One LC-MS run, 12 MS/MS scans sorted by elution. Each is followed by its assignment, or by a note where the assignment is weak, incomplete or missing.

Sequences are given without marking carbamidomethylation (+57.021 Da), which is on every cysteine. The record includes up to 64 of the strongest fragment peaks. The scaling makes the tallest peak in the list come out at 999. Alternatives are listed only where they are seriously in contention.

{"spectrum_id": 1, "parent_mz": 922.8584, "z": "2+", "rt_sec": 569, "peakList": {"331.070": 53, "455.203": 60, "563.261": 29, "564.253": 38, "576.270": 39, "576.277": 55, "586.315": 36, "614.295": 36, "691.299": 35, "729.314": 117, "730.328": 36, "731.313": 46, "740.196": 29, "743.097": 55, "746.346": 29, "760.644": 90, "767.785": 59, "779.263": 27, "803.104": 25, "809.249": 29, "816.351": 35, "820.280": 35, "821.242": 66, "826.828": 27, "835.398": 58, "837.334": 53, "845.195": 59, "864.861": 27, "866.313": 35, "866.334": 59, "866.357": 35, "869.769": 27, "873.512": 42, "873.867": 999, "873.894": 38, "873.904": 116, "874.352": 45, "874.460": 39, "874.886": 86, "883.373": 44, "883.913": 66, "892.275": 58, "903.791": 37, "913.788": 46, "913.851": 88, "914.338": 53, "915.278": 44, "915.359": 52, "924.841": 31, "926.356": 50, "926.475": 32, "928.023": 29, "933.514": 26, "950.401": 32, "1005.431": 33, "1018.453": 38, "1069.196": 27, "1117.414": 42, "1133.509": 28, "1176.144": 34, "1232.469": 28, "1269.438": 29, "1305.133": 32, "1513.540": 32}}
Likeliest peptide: GDRGEVDSNGS[Phospho]DGGEASR
ID confidence: 0.75
Close rivals: GDRGEVDS[Phospho]NGSDGGEASR (0.10)
Assigned peaks (first sequence):
576.270	y6
614.295	b6
691.299	y7
729.314	b7
816.351	b8
873.867	p-H3PO4++
913.851	p-H2O++
914.338	p-NH3++
1269.438	b12

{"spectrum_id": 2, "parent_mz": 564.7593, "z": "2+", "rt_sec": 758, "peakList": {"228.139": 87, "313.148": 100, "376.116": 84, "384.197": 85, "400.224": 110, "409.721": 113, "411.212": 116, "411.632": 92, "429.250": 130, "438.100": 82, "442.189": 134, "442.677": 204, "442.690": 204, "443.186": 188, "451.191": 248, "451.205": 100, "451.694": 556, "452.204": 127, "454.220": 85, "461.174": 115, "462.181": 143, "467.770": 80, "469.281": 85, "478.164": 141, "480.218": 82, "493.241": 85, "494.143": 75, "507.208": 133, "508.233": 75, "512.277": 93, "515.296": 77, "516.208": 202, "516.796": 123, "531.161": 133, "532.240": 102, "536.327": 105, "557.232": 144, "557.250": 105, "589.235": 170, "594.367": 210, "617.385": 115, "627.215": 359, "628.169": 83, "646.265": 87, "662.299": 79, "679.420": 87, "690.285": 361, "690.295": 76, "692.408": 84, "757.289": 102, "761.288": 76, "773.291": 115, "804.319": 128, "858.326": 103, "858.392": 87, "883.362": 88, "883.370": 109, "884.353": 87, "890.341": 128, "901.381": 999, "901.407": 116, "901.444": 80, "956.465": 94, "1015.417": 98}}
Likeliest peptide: INPNTAY[Phospho]QK
ID confidence: 0.99
Close rivals: n/a
Assigned peaks:
313.148	int PNT
442.189	y7-H2O++
442.677	y7-NH3++
451.191	y7++
589.235	y4
627.215	int PNTAY[Phospho]
690.285	y5
804.319	y6
883.370	y7-H2O
884.353	y7-NH3
901.381	y7
1015.417	y8

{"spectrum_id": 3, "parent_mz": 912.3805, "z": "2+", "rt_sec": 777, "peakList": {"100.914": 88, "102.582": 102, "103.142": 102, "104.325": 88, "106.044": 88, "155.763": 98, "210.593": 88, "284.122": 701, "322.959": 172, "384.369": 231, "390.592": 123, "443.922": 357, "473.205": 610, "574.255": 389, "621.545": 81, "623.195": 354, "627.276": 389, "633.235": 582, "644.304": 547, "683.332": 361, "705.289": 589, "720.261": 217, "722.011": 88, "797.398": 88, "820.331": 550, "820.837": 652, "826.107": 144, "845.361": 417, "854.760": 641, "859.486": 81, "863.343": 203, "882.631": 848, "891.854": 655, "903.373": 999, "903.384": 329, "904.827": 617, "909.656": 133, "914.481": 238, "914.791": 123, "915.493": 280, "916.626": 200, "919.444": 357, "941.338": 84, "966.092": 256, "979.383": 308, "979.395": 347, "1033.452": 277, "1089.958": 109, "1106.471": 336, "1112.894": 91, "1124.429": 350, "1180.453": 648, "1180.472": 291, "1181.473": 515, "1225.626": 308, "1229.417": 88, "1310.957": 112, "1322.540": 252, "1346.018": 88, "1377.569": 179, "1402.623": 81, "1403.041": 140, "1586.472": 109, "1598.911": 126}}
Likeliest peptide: SPETGTAGGSSTASY[Phospho]SAGR
ID confidence: 0.90
Close rivals: n/a
Assigned peaks:
633.235	y5
705.289	y15++
720.261	y6
820.331	y17++
820.837	y17++ M+1
845.361	b10
903.373	p-H2O++
979.383	y9
1033.452	b12
1180.472	y12

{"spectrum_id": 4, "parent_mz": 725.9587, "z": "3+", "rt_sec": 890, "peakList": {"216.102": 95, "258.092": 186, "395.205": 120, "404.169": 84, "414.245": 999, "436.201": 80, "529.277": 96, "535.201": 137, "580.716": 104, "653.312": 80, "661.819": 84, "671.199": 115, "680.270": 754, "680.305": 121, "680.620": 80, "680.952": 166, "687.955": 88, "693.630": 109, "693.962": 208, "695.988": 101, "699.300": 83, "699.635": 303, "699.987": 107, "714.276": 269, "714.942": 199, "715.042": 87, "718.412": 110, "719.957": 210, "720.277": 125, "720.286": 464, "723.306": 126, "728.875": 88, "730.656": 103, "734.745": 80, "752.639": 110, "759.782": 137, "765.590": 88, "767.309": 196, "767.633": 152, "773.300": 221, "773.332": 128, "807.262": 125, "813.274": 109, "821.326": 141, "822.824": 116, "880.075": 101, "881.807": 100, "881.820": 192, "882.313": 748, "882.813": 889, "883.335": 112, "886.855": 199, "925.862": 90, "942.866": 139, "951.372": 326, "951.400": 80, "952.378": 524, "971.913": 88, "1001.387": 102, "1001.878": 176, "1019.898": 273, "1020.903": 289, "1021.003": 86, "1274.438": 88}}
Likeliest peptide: HHEMPREY[Phospho]NEDEDPAAR
ID confidence: 0.99
Close rivals: n/a
Assigned peaks:
404.169	b3
414.245	y4
529.277	y5
535.201	b4
580.716	b8++
680.270	y16+++
719.957	p-H2O+++
720.277	p-NH3+++
720.286	p-H2O+++ M+1
759.782	b11++
773.332	y7
821.326	y13++
881.807	b13++
886.855	y14++
942.866	y15-NH3++
951.372	y15++
1001.387	b16++
1019.898	y16++

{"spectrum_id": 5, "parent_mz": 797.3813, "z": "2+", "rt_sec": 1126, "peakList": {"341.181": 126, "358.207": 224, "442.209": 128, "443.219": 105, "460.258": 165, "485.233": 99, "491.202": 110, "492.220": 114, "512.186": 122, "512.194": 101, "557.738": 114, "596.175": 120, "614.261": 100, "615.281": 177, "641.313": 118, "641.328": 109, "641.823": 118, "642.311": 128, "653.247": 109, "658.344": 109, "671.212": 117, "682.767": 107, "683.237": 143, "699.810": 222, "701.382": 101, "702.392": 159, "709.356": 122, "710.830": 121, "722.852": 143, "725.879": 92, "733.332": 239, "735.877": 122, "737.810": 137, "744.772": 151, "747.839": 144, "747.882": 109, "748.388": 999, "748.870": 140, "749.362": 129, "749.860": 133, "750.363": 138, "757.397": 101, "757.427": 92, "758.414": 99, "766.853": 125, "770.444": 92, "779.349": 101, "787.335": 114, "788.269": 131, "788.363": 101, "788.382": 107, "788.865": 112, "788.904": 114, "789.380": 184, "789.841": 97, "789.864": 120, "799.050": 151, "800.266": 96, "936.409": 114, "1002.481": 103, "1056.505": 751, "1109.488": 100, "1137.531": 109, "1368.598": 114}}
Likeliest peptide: KPS[Phospho]VSEEVQATPNK
ID confidence: 0.55
Close rivals: KPSVS[Phospho]EEVQATPNK (0.30)
Assigned peaks (first sequence):
341.181	y3-NH3
358.207	y3
492.220	b4
641.328	y6-NH3
658.344	y6
733.332	y13++
748.388	p-H3PO4++
757.427	y7
788.382	p-H2O++
788.865	p-NH3++
936.409	b8
1368.598	y12

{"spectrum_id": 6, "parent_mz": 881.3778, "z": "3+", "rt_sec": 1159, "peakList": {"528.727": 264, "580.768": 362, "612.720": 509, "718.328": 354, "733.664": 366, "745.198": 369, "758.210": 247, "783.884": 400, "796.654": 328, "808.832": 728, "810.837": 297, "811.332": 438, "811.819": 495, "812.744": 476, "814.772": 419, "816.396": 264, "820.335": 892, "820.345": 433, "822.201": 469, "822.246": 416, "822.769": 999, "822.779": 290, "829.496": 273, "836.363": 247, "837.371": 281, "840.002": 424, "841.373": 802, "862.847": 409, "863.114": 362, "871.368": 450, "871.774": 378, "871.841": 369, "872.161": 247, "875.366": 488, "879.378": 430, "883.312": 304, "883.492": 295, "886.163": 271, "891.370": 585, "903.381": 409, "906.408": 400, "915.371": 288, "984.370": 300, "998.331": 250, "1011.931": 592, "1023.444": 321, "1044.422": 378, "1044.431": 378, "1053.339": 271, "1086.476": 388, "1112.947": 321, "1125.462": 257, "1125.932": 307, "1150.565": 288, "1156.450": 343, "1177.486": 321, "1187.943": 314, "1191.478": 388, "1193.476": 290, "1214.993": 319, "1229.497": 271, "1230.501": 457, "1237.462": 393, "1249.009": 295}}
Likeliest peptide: AIAHYEQSADY[Phospho]YKGEESNSSANK
ID confidence: 0.45
Close rivals: AIAHYEQSADYY[Phospho]KGEESNSSANK (0.45)
Assigned peaks (first sequence):
810.837	b13++
811.332	b13++ M+1
836.363	y8
862.847	y15-H2O++
871.841	y15++
875.366	p-H2O+++
915.371	y16++
1086.476	b10
1125.462	y19++
1191.478	b21++
1229.497	y21++

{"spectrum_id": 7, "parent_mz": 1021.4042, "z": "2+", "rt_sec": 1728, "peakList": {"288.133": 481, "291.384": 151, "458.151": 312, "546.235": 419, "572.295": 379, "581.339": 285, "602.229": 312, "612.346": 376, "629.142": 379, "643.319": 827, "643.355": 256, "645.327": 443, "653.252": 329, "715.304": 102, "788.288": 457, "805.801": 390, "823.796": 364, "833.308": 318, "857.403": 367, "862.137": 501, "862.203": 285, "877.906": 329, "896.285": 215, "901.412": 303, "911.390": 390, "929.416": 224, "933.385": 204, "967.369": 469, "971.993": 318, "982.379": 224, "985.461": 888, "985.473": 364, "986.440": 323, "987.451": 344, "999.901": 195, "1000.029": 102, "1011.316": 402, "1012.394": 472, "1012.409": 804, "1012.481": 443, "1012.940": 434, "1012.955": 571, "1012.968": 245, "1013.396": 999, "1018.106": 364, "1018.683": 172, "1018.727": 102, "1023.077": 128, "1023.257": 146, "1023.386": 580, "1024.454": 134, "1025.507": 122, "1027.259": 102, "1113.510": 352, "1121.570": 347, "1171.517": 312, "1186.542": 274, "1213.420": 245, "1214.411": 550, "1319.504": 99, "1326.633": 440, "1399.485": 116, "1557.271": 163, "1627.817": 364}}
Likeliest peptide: YTIGHAWTTDY[Phospho]GCSDSK
ID confidence: 0.90
Close rivals: n/a
Assigned peaks:
643.319	b6
653.252	y6
823.796	y14-H2O++
896.285	y7
1011.316	y8
1012.394	p-H2O++
1213.420	y10
1399.485	y11

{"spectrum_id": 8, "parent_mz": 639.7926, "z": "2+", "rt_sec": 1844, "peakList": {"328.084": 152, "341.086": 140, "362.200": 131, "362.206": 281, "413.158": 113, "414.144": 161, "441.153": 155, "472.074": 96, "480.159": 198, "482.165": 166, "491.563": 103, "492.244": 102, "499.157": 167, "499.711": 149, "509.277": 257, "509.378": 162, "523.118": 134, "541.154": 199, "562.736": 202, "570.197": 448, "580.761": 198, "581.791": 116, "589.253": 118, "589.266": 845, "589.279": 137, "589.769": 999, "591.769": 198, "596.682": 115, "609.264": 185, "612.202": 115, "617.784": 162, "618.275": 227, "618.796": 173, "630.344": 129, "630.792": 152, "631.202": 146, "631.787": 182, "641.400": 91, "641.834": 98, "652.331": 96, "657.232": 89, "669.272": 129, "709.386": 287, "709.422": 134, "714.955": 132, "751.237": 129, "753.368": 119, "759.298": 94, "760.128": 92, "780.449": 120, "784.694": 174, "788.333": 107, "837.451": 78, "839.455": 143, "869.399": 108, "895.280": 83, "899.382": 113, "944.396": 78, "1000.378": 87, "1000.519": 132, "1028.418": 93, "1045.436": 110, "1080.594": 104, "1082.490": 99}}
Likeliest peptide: TPY[Phospho]GASIFQSK
ID confidence: 0.65
Close rivals: T[Phospho]PYGASIFQSK (0.35)
Assigned peaks (first sequence):
362.206	y3
414.144	a3
492.244	y4-NH3
499.157	b4
509.277	y4
570.197	b5
580.761	y10-NH3++
589.266	y10++
589.769	y10++ M+1
630.792	p-H2O++
657.232	b6
709.386	y6
837.451	y8
899.382	b8-H2O
1028.418	b9-NH3
1045.436	b9

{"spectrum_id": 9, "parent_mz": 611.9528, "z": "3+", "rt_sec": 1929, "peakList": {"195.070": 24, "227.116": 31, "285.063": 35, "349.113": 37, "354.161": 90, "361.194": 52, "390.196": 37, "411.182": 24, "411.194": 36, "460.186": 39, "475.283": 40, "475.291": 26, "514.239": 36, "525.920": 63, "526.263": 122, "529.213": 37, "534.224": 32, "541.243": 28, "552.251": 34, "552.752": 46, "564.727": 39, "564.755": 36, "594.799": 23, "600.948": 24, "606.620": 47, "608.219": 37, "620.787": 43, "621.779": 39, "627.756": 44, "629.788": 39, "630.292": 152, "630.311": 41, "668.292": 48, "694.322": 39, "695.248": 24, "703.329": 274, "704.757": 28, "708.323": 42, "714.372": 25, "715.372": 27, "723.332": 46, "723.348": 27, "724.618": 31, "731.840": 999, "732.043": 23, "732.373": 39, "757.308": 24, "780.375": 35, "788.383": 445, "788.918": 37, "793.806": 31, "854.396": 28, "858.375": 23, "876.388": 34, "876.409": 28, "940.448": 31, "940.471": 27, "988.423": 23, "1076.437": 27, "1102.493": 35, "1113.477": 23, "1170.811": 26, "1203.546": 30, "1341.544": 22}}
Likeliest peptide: EELGFRPEY[Phospho]SASQLK
ID confidence: 0.99
Close rivals: n/a
Assigned peaks:
354.161	b3-H2O
411.182	b4-H2O
475.291	y4
620.787	y10-H2O++
629.788	y10++
694.322	y11-H2O++
703.329	y11++
723.332	y12-NH3++
731.840	y12++
732.373	b6
788.383	y13++
858.375	y7-H2O
876.388	y7
940.448	b8-H2O
1102.493	y9
1341.544	b11-H2O

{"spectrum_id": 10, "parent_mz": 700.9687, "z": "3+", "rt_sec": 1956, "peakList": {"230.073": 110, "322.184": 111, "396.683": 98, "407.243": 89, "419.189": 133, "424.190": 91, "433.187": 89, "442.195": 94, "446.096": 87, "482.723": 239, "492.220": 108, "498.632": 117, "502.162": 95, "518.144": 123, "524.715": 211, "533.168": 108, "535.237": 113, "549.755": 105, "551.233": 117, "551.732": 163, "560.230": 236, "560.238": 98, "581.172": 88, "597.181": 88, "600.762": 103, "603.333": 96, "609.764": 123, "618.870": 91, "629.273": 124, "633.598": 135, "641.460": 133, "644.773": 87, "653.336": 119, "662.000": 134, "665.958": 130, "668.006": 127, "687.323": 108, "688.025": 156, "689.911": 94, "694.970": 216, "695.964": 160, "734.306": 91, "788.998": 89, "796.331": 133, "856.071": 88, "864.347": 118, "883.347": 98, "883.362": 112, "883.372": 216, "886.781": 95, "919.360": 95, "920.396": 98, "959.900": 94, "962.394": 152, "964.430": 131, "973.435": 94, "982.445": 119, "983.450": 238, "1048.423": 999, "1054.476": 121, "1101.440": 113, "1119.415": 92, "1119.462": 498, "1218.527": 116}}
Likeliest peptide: SPHISNCSVASDY[Phospho]LDLDK
ID confidence: 0.90
Close rivals: n/a
Assigned peaks:
433.187	b8-H2O++
442.195	b8++
446.096	int SDY[Phospho]
482.723	b9-H2O++
524.715	y8++
551.233	y9-H2O++
560.238	y9++
600.762	y10-H2O++
603.333	y5
609.764	y10++
644.773	y11-NH3++
694.970	p-H2O+++
796.331	b7
883.372	b8
920.396	b16++
964.430	b9-H2O
982.445	b9
1048.423	y8
1101.440	y9-H2O
1119.462	y9
1218.527	y10

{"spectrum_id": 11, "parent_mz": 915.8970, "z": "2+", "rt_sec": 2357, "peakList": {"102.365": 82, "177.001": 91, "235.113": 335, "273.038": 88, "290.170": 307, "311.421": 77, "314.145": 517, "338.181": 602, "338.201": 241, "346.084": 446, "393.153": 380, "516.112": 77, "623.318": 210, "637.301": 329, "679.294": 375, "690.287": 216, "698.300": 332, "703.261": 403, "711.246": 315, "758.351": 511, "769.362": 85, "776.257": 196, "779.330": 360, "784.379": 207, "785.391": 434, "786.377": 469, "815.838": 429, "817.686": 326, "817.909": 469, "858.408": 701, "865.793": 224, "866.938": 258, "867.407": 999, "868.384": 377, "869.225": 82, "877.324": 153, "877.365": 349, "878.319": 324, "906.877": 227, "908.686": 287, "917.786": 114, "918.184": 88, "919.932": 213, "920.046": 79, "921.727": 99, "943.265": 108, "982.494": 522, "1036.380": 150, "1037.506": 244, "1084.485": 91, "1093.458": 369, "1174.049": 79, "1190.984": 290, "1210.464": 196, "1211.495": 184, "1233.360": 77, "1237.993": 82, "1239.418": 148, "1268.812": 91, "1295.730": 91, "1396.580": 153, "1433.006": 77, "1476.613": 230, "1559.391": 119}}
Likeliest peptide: SLHPWYGITPTS[Phospho]S[Phospho]PK
ID confidence: 0.60
Close rivals: SLHPWYGITPT[Phospho]SS[Phospho]PK (0.20); SLHPWYGIT[Phospho]PTSS[Phospho]PK (0.10)
Assigned peaks (first sequence):
338.181	b3
393.153	y3-H2O
776.257	y6
779.330	y7-H3PO4
784.379	b6
815.838	y13++
877.324	y7
906.877	p-H2O++
1037.506	b9-H2O
1210.464	y10
1396.580	y11
1476.613	y12-NH3

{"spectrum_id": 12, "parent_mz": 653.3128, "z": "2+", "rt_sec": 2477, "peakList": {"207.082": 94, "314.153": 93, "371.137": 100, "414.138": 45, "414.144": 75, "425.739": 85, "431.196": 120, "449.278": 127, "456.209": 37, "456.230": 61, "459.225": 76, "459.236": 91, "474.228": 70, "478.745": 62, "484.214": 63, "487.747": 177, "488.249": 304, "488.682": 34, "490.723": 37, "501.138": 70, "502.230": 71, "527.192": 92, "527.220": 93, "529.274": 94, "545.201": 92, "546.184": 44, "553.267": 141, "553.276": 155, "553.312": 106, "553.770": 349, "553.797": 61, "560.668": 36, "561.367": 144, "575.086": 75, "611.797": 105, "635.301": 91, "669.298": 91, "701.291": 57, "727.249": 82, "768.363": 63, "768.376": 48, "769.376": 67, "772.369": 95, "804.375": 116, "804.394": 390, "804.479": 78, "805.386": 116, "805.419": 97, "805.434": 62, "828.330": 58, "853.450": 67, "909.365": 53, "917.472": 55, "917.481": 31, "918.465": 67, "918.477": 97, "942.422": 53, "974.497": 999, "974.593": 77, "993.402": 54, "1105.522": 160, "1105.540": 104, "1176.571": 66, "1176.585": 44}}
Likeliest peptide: EAMGIY[Phospho]ISTLK
ID confidence: 0.99
Close rivals: n/a
Assigned peaks:
371.137	b4-H2O
414.144	int GIY[Phospho]
459.236	y7++
478.745	y8-H2O++
484.214	b5-H2O
487.747	y8++
502.230	b5
545.201	int Y[Phospho]IST
553.276	y9++
561.367	y5
727.249	b6-H2O
804.394	y6
917.472	y7
974.497	y8
1105.540	y9
1176.571	y10

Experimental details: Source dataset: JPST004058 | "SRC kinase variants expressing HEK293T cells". The sample derives from Homo sapiens. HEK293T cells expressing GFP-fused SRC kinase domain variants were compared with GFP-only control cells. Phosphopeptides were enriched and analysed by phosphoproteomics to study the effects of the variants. Conditions of this sample: strain: HEK293T; material: cell lysate; extract: TiO2 phosphopeptide enrichment. Proteolysis: trypsin.